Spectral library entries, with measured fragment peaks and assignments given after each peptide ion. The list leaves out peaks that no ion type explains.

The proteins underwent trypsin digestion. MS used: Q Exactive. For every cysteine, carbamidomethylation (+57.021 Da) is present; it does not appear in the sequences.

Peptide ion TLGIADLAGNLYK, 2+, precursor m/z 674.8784
- '129.103','8' y1-H2O
- '130.086','3' y1-NH3
- '136.076','6' imm. Y
- '147.113','6' y1
- '171.113','8' internal-LG
- '187.144','100' a2
- '197.128','2' b2-H2O
- '200.139','4' internal-NL-CO
- '215.139','34' b2
- '228.135','2' internal-NL
- '242.150','2' internal-GIA
- '243.109','5' internal-AGN
- '254.150','2' b3-H2O
- '272.160','40' b3
- '285.156','4' internal-GNL
- '300.155','5' internal-IAD
- '310.176','11' y2
- '356.193','4' internal-LAGN
- '357.178','3' internal-GIAD
- '423.262','4' y3
- '594.327','13' y5
- '665.363','12' y6
- '778.440','9' y7
- '893.470','12' y8
- '964.510','18' y9
- '1077.579','2' y10
- '1134.614','18' y11
Conf.: 99%

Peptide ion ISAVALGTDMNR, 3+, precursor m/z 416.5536
- '143.118','39' internal-AV-CO
- '157.134','25' internal-AL-CO
- '159.077','44' internal-SA
- '171.113','37' internal-AV
- '173.129','80' a2
- '175.120','65' y1
- '183.114','31' b2-H2O
- '185.130','13' internal-AL
- '201.124','43' b2
- '240.135','14' internal-SAV-H2O
- '242.151','12' internal-AVA
- '254.151','29' b3-H2O
- '258.146','60' internal-SAV
- '272.136','19' y2-NH3
- '289.163','18' y2
- '329.182','34' internal-SAVA
- '420.203','100' y3
- '535.231','62' y4
- '675.286','80' y6-H2O
- '693.297','44' y6
- '788.372','36' y7-H2O
- '859.412','47' y8-H2O
Conf.: 99%